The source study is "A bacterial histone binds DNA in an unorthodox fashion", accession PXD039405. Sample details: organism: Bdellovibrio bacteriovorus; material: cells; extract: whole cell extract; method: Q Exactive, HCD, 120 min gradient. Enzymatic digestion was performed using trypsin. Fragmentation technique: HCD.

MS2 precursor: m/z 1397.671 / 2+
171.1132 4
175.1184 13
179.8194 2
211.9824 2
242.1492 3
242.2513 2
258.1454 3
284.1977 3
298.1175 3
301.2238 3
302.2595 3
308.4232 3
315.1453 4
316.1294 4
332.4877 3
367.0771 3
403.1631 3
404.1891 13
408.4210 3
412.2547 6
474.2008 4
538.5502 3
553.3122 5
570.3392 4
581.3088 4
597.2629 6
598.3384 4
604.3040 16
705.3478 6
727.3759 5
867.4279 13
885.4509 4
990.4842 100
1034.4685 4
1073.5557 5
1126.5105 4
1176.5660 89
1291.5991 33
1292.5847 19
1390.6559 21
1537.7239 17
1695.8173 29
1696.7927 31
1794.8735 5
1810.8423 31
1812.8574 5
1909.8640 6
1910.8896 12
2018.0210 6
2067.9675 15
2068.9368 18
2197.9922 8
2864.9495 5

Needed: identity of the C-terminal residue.
The residue is arginine (R).

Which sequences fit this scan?
LGLQWESAVDGTFVDWPTSTSLGGDR
Confidence in the match: confident, 99%

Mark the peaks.
y1 +R = 175.1184, y4 +GGD = 404.1891, y6 +SL = 604.3040, y7 +T = 705.3478, y10 +PTS = 990.4842, y11 +W = 1176.5660, y12 +D = 1291.5991, y13 +V = 1390.6559, y14 +F = 1537.7239, y16 +GT = 1695.8173, y17 +D = 1810.8423, y18 +V = 1909.8640, y20 +SA = 2067.9675, y20^2+ = 1034.4685, b2 +LG = 171.1132, b3 +L = 284.1977, b4 +Q = 412.2547, b5 +W = 598.3384, b6 +E = 727.3759, b8 +SA = 885.4509, b5-17 = 581.3088, b8-18 = 867.4279, a5 = 570.3392, internal LQ = 242.1492, internal SAV = 258.1454, internal WE-18 = 298.1175, internal QW = 315.1453, internal WE = 316.1294, internal WES = 403.1631, internal WESA = 474.2008

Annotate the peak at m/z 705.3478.
m/z 705.3478 is assigned as y7, that is, the last 7 residues (TSLGGDR), charge 1+.

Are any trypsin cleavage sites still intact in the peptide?
None present.